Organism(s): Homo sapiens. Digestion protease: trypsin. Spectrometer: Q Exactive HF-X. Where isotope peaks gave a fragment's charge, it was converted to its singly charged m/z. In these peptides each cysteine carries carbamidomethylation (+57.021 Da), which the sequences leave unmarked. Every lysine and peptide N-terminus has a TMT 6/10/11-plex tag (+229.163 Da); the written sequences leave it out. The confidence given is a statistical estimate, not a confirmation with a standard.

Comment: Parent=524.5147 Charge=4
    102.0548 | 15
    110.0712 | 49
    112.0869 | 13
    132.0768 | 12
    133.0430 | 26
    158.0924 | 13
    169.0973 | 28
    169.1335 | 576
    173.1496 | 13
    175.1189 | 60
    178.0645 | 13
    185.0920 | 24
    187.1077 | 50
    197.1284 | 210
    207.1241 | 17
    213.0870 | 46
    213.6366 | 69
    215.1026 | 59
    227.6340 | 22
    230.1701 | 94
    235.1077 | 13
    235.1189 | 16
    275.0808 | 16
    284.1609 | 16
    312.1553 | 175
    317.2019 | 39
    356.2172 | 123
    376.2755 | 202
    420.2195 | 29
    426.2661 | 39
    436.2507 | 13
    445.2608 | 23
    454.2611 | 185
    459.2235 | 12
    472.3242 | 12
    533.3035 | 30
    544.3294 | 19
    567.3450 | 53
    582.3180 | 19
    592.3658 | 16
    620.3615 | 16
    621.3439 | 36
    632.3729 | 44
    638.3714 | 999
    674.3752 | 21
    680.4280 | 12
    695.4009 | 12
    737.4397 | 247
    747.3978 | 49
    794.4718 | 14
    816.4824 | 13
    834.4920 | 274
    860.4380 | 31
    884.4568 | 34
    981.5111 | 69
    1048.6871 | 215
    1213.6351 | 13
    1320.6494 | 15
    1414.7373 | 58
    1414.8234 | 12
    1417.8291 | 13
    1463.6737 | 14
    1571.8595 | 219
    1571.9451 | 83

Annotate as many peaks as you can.
110.0712: immonium H
112.0869: immonium R-NH3
133.0430: immonium C(cam)
158.0924: y_1-NH3
175.1189: y_1
227.6340: b_2^2+
230.1701: tag ion
317.2019: b_1
420.2195: y_4
426.2661: a_2
436.2507: b_2-H2O
454.2611: b_2
533.3035: y_5
567.3450: b_3
632.3729: y_6
680.4280: b_4
747.3978: y_7
794.4718: b_5
884.4568: y_8
981.5111: y_9
1463.6737: b_10

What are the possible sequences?
1) SHLLNCCPHDVLSGTR, near certain, 99%

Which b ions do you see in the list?
b1, b2, b3, b4, b5 and b10.